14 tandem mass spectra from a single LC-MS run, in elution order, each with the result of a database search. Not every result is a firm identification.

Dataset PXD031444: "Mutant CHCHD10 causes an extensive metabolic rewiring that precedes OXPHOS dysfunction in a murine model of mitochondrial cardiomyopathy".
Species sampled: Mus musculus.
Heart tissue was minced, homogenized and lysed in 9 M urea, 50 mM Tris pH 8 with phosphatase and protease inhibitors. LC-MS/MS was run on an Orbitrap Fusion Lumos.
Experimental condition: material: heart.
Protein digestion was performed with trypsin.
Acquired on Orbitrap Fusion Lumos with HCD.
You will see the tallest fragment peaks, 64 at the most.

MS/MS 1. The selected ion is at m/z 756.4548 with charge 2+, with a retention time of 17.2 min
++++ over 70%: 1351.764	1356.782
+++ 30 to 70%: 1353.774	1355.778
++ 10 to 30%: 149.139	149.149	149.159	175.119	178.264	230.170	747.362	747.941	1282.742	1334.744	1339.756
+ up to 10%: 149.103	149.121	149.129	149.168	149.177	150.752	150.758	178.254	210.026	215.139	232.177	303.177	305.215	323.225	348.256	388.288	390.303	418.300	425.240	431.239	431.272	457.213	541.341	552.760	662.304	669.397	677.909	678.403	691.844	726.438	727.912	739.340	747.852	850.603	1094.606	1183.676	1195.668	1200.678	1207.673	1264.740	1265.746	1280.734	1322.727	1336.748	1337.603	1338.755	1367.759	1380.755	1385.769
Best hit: (tmtpro)-LK(tmtpro)AC(cam)QQR, 90%
Modifications: a TMTpro tag on the N-terminus, a TMTpro tag on K2 and carbamidomethylation on C4 | Neutral mass: 1510.895 Da
Peaks accounted for:
- y1+, 175.119
- y2+, 303.177
- intact tag, 305.215
- a1+, 390.303
- b1+, 418.300
- y3+, 431.239
- b4++, 541.341
- y5+, 662.304
- b6++, 669.397
- p-NH3++, 747.941
- b2+, 850.603
- y6+, 1094.606

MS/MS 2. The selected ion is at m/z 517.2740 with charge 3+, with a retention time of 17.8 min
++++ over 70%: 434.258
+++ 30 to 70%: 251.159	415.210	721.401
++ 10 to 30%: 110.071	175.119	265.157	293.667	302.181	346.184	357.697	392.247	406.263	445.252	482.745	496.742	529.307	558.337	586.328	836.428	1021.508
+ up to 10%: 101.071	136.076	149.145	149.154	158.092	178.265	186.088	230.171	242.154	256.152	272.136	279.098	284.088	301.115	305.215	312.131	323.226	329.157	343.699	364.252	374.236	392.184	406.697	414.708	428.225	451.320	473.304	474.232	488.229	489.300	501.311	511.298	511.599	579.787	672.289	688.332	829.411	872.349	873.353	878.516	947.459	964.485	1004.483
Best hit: (tmtpro)-SHGQDYLVGNR, 99%
Modifications: a TMTpro tag on the N-terminus | Neutral mass: 1548.800 Da
Peaks accounted for:
- imm. Q, 101.071
- imm. H, 110.071
- imm. Y, 136.076
- y1-NH3+, 158.092
- y1+, 175.119
- internal GQ, 186.088
- b2-H2O++, 256.152
- b2++, 265.157
- y2-NH3+, 272.136
- internal DY, 279.098
- b3++, 293.667
- internal GQD, 301.115
- intact tag, 305.215
- y3-NH3+, 329.157
- y3+, 346.184
- b4++, 357.697
- a1+, 364.252
- internal DYL, 392.184
- b1+, 392.247
- b5-NH3++, 406.697
- b5++, 415.210
- y4-NH3+, 428.225
- y4+, 445.252
- y8-NH3++, 474.232
- y8++, 482.745
- b6-NH3++, 488.229
- b6++, 496.742
- a2+, 501.311
- b2-H2O+, 511.298
- p-NH3+++, 511.599
- b2+, 529.307
- y5+, 558.337
- y10++, 579.787
- b3+, 586.328
- y6+, 721.401
- b5+, 829.411
- y7+, 836.428
- y8-NH3+, 947.459
- y8+, 964.485
- y9-NH3+, 1004.483
- y9+, 1021.508

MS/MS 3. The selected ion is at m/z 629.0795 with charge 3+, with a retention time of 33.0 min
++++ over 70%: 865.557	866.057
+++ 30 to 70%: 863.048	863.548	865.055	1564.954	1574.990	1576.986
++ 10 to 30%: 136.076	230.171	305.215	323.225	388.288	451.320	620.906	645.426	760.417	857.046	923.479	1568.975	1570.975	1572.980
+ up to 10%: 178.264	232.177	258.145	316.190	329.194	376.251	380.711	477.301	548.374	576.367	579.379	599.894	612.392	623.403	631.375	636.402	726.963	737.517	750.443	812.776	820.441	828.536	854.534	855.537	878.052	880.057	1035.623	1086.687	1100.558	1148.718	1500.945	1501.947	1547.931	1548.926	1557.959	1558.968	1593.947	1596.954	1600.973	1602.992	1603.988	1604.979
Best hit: (tmtpro)-K(tmtpro)LAYRPPK(tmtpro), 90%
Modifications: a TMTpro tag on the N-terminus, a TMTpro tag on K1 and a TMTpro tag on K8 | Neutral mass: 1884.217 Da
Peaks accounted for:
- imm. Y, 136.076
- intact tag, 305.215
- y1+, 451.320
- y2+, 548.374
- b5-NH3++, 612.392
- b5++, 620.906
- p-NH3+++, 623.403
- y3+, 645.426
- b1+, 737.517
- y6+, 1035.623
- y7+, 1148.718

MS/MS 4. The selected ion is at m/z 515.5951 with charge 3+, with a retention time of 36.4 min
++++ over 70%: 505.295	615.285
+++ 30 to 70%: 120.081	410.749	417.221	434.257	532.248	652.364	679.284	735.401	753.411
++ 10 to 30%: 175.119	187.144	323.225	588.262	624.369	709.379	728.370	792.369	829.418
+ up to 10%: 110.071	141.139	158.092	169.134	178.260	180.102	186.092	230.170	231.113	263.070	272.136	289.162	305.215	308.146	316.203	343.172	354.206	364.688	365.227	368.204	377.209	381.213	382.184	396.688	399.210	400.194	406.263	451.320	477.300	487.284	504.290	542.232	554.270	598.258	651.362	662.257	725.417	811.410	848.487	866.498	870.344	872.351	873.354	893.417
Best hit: (tmtpro)-EAFTIM(ox)DQNR, 99%
Modifications: a TMTpro tag on the N-terminus and oxidation on M6 | Neutral mass: 1543.763 Da
Peaks accounted for:
- imm. F, 120.081
- y1-NH3+, 158.092
- y1+, 175.119
- internal M(ox)D, 263.070
- y2-NH3+, 272.136
- y2+, 289.162
- intact tag, 305.215
- y6-CH4SO++, 364.688
- y6++, 396.688
- y3-H2O+, 399.210
- y3-NH3+, 400.194
- a1+, 406.263
- y3+, 417.221
- b1+, 434.257
- a2+, 477.300
- b2-H2O+, 487.284
- b2+, 505.295
- y4+, 532.248
- y5-CH4SO+, 615.285
- a3+, 624.369
- b3+, 652.364
- y5-NH3+, 662.257
- y5+, 679.284
- a4+, 725.417
- y6-CH4SO+, 728.370
- b4-H2O+, 735.401
- b4+, 753.411
- y6+, 792.369
- y7-CH4SO+, 829.418
- b5-H2O+, 848.487
- b5+, 866.498
- y7+, 893.417

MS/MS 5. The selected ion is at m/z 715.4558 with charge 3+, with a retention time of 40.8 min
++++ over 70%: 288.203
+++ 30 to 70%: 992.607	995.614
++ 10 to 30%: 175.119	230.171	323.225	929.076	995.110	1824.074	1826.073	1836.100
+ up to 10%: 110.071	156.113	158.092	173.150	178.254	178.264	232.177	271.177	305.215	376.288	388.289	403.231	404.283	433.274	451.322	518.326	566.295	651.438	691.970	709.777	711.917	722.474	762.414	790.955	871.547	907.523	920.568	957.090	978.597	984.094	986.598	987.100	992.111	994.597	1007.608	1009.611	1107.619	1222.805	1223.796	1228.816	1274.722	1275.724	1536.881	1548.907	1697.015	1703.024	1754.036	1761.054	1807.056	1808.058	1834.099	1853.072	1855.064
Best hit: (tmtpro)-VNK(tmtpro)K(tmtpro)PVYDLR, 90%
Modifications: a TMTpro tag on the N-terminus, a TMTpro tag on K3 and a TMTpro tag on K4 | Neutral mass: 2143.346 Da
Peaks accounted for:
- y1-NH3+, 158.092
- y1+, 175.119
- y2-NH3+, 271.177
- y2+, 288.203
- intact tag, 305.215
- a1+, 376.288
- y3+, 403.231
- b1+, 404.283
- b2+, 518.326
- y4+, 566.295
- b4++, 691.970
- p-NH3+++, 709.777
- y6+, 762.414
- b8-NH3++, 920.568
- b8++, 929.076

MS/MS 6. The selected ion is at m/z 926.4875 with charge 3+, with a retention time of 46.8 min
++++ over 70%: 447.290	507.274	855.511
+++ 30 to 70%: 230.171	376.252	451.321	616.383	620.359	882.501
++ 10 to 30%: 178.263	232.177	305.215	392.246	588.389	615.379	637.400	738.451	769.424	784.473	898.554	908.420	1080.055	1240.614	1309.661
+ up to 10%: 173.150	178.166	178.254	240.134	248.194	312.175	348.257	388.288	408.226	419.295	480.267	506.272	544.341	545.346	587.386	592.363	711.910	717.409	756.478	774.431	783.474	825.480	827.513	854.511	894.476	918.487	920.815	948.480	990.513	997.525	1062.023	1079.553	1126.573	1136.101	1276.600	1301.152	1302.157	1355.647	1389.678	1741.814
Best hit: (tmtpro)-SDLPGSEK(tmtpro)DNEDGSTWK(tmtpro), 99%
Modifications: a TMTpro tag on the N-terminus, a TMTpro tag on K8 and a TMTpro tag on K17 | Neutral mass: 2776.441 Da
Peaks accounted for:
- intact tag, 305.215
- b1+, 392.246
- y1+, 451.321
- b2+, 507.274
- a3+, 592.363
- b3+, 620.359
- y2+, 637.400
- b8++, 711.910
- b4+, 717.409
- y3+, 738.451
- b9++, 769.424
- b5+, 774.431
- y4+, 825.480
- y5+, 882.501
- y10++, 894.476
- internal PGSEK(tmtpro)D, 918.487
- p-NH3+++, 920.815
- b12++, 948.480
- b7+, 990.513
- y6+, 997.525
- b15-H2O++, 1062.023
- y14++, 1079.553
- y14++ 13C, 1080.055
- y7+, 1126.573
- y15++, 1136.101
- y8+, 1240.614
- y9+, 1355.647

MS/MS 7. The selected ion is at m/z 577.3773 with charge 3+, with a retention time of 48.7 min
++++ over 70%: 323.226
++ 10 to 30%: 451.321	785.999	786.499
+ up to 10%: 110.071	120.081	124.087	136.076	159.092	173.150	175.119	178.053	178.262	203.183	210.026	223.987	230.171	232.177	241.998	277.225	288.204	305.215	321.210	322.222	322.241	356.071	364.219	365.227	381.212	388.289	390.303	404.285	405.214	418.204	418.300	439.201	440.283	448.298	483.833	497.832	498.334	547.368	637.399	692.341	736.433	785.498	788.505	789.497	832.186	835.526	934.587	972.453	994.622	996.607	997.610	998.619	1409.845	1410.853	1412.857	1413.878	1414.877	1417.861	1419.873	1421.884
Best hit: (tmtpro)-K(tmtpro)ASVVWK(tmtpro), 90%
Modifications: a TMTpro tag on the N-terminus, a TMTpro tag on K1 and a TMTpro tag on K7 | Neutral mass: 1729.110 Da
Peaks accounted for:
- imm. W, 159.092
- intact tag, 305.215
- b3++, 448.298
- y1+, 451.321
- b4++, 497.832
- b4++ 13C, 498.334
- b5++, 547.368
- y2+, 637.399

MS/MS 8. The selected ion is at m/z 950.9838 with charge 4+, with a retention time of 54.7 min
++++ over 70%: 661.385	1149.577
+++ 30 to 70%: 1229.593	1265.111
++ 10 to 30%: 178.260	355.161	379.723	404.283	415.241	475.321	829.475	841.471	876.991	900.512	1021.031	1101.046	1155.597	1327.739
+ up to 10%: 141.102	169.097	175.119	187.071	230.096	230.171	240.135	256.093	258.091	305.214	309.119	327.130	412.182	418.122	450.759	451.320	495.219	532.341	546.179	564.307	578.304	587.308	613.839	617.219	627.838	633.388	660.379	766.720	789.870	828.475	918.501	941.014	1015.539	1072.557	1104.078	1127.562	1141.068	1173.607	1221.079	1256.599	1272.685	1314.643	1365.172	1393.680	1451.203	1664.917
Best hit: (tmtpro)-VAGEPAADGTVAC(cam)PC(cam)C(cam)QAPTRPQALSTNLQLSR, 90%
Modifications: a TMTpro tag on the N-terminus, carbamidomethylation on C13, carbamidomethylation on C15 and carbamidomethylation on C16 | Neutral mass: 3799.906 Da
Peaks accounted for:
- internal PA-CO, 141.102
- internal PA, 169.097
- y1+, 175.119
- internal GE, 187.071
- internal C(cam)P-CO, 230.096
- internal PAA, 240.135
- internal C(cam)P, 258.091
- intact tag, 305.214
- internal AGEP, 355.161
- b1+, 404.283
- internal PAADG, 412.182
- internal C(cam)PC(cam), 418.122
- b2+, 475.321
- b3+, 532.341
- internal PC(cam)C(cam)Q, 546.179
- internal PC(cam)C(cam)QA, 617.219
- a4+, 633.388
- b4+, 661.385
- y20+++, 766.720
- b6+, 829.475
- y15++, 841.471
- y16++, 876.991
- b7+, 900.512
- y8+, 918.501
- y17++, 941.014
- b8+, 1015.539
- y18++, 1021.031
- b9+, 1072.557
- y19++, 1101.046
- y20-NH3++, 1141.068
- y20++, 1149.577
- b10-H2O+, 1155.597
- b10+, 1173.607
- y21-NH3++, 1221.079
- y21++, 1229.593
- y22-NH3++, 1256.599
- y22++, 1265.111
- b11+, 1272.685
- y23++, 1314.643
- y12+, 1327.739
- y24++, 1365.172
- y25++, 1393.680
- y26++, 1451.203
- y15-NH3+, 1664.917

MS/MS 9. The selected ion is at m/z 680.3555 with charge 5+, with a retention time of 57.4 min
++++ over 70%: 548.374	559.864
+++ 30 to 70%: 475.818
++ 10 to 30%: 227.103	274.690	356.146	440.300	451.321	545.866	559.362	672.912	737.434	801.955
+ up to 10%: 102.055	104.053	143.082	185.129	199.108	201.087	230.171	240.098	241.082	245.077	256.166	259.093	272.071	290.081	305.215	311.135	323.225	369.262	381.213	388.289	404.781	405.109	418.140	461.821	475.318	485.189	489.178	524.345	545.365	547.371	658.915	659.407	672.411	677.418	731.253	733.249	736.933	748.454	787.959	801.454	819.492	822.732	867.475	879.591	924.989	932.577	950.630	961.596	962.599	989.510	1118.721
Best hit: (tmtpro)-K(tmtpro)AAAPAPEEEMDEC(cam)EQALAAEPK(tmtpro), 99%
Modifications: a TMTpro tag on the N-terminus, a TMTpro tag on K1, carbamidomethylation on C14 and a TMTpro tag on K23 | Neutral mass: 3396.741 Da
Peaks accounted for:
- imm. E, 102.055
- imm. M, 104.053
- internal AA, 143.082
- internal AL, 185.129
- internal PE-CO, 199.108
- internal AE, 201.087
- internal PE, 227.103
- internal EE-H2O, 241.082
- internal DE, 245.077
- internal ALA, 256.166
- internal EE, 259.093
- internal EC(cam)-H2O, 272.071
- y2++, 274.690
- internal EC(cam), 290.081
- intact tag, 305.215
- internal PEE, 356.146
- b1++, 369.262
- b2++, 404.781
- internal DEC(cam), 405.109
- internal C(cam)EQ, 418.140
- b3++, 440.300
- y1+, 451.321
- b4++, 475.818
- internal PEEE, 485.189
- internal C(cam)EQA, 489.178
- b5++, 524.345
- y2+, 548.374
- b6++, 559.864
- y3-H2O+, 659.407
- b8++, 672.912
- y3+, 677.418
- internal PEEEMD, 731.253
- b9++, 737.434
- y4+, 748.454
- b10++, 801.955
- y5+, 819.492
- b11++, 867.475
- b3+, 879.591
- b12++, 924.989
- y6+, 932.577
- b4+, 950.630
- b13++, 989.510
- b6+, 1118.721

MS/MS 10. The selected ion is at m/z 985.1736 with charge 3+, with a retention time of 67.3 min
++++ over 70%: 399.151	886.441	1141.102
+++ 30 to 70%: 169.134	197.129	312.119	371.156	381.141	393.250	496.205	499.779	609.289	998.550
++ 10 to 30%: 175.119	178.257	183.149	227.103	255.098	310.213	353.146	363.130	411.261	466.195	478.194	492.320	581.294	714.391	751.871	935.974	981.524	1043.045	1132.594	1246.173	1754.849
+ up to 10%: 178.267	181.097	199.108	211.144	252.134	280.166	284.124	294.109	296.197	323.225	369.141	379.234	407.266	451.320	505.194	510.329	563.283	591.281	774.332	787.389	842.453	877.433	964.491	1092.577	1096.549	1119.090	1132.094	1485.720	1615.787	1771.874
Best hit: (ac)-M(ox)EGSPIPVLTVPTAPYEDQRPTGGGGLR, 90%
Modifications: acetylation on the N-terminus and oxidation on M1 | Neutral mass: 2952.499 Da
Peaks accounted for:
- y1+, 175.119
- b2-CH4SO+, 255.098
- internal IPV, 310.213
- b3-CH4SO+, 312.119
- internal EGSP, 371.156
- b4-CH4SO+, 399.151
- internal PIPV, 407.266
- internal PVLT, 411.261
- b5-CH4SO+, 496.205
- y10++, 499.779
- internal PYED, 505.194
- internal PVLTV, 510.329
- b6-CH4SO+, 609.289
- y8+, 714.391
- y14++, 751.871
- y15++, 787.389
- y17-H2O++, 877.433
- y17++, 886.441
- y18++, 935.974
- b9-H2O+, 964.491
- y10-NH3+, 981.524
- y10+, 998.550
- y20++, 1043.045
- y21++, 1092.577
- y11-NH3+, 1096.549
- y22-H2O++, 1132.094
- y22-NH3++, 1132.594
- y22++, 1141.102
- y24++, 1246.173
- y14-NH3+, 1485.720
- y17-NH3+, 1754.849
- y17+, 1771.874

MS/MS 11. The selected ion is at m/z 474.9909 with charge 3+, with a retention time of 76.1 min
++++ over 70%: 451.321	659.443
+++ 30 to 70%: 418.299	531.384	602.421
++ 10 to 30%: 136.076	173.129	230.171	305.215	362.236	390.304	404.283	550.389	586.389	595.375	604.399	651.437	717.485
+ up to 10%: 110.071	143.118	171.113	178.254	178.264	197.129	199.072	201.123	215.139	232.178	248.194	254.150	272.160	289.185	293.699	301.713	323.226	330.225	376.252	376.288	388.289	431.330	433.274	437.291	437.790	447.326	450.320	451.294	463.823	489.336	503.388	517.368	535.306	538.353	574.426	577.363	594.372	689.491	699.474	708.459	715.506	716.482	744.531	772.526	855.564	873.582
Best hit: (tmtpro)-LLAGITVK(tmtpro), 99%
Modifications: a TMTpro tag on the N-terminus and a TMTpro tag on K8 | Neutral mass: 1421.951 Da
Peaks accounted for:
- internal GI-CO, 143.118
- internal GI, 171.113
- internal TV-CO, 173.129
- internal IT-H2O, 197.129
- internal TV, 201.123
- internal IT, 215.139
- internal GIT-H2O, 254.150
- internal GIT, 272.160
- intact tag, 305.215
- a1+, 390.304
- b1+, 418.299
- y6-H2O++, 437.790
- y1+, 451.321
- a2+, 503.388
- b2+, 531.384
- y2+, 550.389
- a3+, 574.426
- b3+, 602.421
- y3+, 651.437
- b4+, 659.443
- a5+, 744.531
- b5+, 772.526
- b6-H2O+, 855.564
- b6+, 873.582
Probably co-isolated: (tmtpro)-LVSLIGSK(tmtpro) (3+), giving b2+ 517.368, y2+ 538.353, y3+ 595.375, b3+ 604.399, y4+ 708.459, b4+ 717.485

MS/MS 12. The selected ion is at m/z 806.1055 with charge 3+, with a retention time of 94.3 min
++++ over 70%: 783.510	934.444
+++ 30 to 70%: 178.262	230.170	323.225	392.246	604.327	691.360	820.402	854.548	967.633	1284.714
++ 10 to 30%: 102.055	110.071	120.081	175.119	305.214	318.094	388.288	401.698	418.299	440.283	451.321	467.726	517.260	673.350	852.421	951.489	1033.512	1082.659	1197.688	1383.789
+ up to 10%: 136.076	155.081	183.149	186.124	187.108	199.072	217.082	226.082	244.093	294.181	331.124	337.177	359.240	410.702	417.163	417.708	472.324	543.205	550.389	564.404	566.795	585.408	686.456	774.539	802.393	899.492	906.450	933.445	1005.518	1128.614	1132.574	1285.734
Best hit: (tmtpro)-SPDSENVVSDDLAPTLLALR, 99%
Modifications: a TMTpro tag on the N-terminus | Neutral mass: 2415.295 Da
Peaks accounted for:
- imm. E, 102.055
- y1+, 175.119
- internal VS, 187.108
- internal SE-H2O, 199.072
- internal SE, 217.082
- internal EN-H2O, 226.082
- internal EN, 244.093
- intact tag, 305.214
- internal SDD, 318.094
- internal SEN, 331.124
- y3+, 359.240
- b1+, 392.246
- internal VSDD, 417.163
- y4+, 472.324
- internal PDSEN, 543.205
- y5+, 585.408
- b3+, 604.327
- b4-H2O+, 673.350
- y6+, 686.456
- b4+, 691.360
- y7+, 783.510
- b5-H2O+, 802.393
- b5+, 820.402
- y8+, 854.548
- a6+, 906.450
- b6+, 934.444
- y9+, 967.633
- a7+, 1005.518
- b7+, 1033.512
- y10+, 1082.659
- b8+, 1132.574
- y11+, 1197.688
- y12+, 1284.714
- y13+, 1383.789

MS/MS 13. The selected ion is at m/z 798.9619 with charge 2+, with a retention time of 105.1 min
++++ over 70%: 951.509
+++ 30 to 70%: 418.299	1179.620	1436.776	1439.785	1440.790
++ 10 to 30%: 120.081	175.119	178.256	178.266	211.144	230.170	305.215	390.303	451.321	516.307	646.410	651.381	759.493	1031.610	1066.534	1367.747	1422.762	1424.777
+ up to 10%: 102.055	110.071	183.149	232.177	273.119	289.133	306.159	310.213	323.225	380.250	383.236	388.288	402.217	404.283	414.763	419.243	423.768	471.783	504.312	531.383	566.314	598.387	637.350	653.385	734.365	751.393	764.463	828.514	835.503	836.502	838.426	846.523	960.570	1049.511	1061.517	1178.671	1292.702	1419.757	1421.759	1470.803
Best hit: (tmtpro)-ILDLSNAFLMR, 99%
Modifications: a TMTpro tag on the N-terminus | Neutral mass: 1595.909 Da
Peaks accounted for:
- imm. F, 120.081
- y1+, 175.119
- internal SNA, 273.119
- y2-NH3+, 289.133
- intact tag, 305.215
- y2+, 306.159
- a1+, 390.303
- y3-NH3+, 402.217
- b1+, 418.299
- y3+, 419.243
- b2+, 531.383
- y4+, 566.314
- y5+, 637.350
- b3+, 646.410
- y6-NH3+, 734.365
- y6+, 751.393
- b4+, 759.493
- b5-H2O+, 828.514
- y7+, 838.426
- b5+, 846.523
- y8+, 951.509
- b6+, 960.570
- b7+, 1031.610
- y9-NH3+, 1049.511
- y9+, 1066.534
- b8+, 1178.671
- y10+, 1179.620

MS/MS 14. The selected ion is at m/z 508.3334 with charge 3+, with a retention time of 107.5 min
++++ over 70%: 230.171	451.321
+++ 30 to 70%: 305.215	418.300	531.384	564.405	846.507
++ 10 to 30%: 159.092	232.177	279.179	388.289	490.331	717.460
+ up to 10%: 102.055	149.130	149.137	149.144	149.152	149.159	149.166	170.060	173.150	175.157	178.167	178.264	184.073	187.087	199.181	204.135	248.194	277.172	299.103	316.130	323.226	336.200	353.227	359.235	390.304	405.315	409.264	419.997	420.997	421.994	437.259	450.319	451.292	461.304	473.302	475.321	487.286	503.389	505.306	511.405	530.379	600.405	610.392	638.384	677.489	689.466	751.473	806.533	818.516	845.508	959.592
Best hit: (tmtpro)-IIWELIK(tmtpro), 50% or (tmtpro)-LIWEILK(tmtpro), 50%
Mass alone cannot separate the I and L versions.
Neutral mass: 1521.978 Da
Peaks accounted for under the best match:
- imm. E, 102.055
- imm. W, 159.092
- intact tag, 305.215
- internal WE, 316.130
- a1+, 390.304
- b1+, 418.300
- y1+, 451.321
- a2+, 503.389
- b2+, 531.384
- y2+, 564.405
- y3+, 677.489
- a3+, 689.466
- b3+, 717.460
- y4+, 806.533
- a4+, 818.516
- b4+, 846.507
- b5+, 959.592